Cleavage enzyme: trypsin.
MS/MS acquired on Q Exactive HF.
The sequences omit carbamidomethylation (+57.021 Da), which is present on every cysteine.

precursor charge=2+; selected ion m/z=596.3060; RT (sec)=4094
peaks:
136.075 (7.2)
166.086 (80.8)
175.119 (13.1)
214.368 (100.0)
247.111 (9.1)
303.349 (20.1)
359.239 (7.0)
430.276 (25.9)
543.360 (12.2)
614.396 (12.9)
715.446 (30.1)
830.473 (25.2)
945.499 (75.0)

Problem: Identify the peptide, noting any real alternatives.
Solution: VM[Oxidation]DDTAIALAR
Certainty: 99%

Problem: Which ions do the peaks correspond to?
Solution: y9 (945.499), y7 (715.446), y4 (430.276), y8 (830.473), y1 (175.119), y6 (614.396), y5 (543.360), b2 (247.111), y3 (359.239)

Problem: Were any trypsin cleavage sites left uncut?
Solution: The peptide contains none.

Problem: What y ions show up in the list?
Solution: y1, y3, y4, y5, y6, y7, y8 and y9.

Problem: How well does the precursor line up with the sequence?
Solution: The m/z calculates to 596.3055, so the error is +0.8 ppm.